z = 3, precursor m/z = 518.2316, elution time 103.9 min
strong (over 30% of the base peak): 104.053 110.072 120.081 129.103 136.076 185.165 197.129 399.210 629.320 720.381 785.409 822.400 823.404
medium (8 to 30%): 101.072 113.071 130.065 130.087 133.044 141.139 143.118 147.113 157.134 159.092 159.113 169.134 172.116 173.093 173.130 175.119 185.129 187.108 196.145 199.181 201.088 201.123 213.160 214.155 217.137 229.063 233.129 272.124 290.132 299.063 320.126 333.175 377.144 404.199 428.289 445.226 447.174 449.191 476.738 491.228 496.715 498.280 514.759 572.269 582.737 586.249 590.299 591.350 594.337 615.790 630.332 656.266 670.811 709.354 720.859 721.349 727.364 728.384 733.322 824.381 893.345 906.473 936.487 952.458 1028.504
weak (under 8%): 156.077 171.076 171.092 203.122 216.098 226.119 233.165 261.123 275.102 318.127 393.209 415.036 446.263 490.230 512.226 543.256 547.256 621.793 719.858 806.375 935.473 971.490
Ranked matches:
1) QLFGDVC(cam)FHC(cam)NR | 0.95
Chemical formula: C66H97N21O19S2
Calculated monoisotopic mass: 1551.6711 Da
Bond coverage: 8 of 11
Neutral mass: 1551.673 Da
Termini: one end was not made by the enzyme
Order not fixed by the main ion series: Q1-L2, G4-D5, C10-N11
Labelled peaks: 120.081: imm(F), 110.072: imm(H), 175.119: y(1), 101.072: a(1), 582.737: y(9)++, 586.249: y(4), 214.155: a(2), 733.322: y(5), 656.266: y(10)++, 893.345: y(6), 449.191: y(3), 496.715: y(7)++, 133.044: imm(C(cam)), 447.174: y(6)++, 543.256: b(5)-H2O, 512.226: parent-H2O+++

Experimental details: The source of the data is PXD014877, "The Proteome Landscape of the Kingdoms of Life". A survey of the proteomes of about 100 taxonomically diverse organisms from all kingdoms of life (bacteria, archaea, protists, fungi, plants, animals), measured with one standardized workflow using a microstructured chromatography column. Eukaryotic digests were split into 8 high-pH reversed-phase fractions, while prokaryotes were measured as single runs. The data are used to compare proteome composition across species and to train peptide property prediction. Sample conditions: organism: Gallus gallus; fraction: high-pH fraction 7. Enzyme used for proteolysis: trypsin. Fragment spectra were generated by HCD and measured on Q Exactive.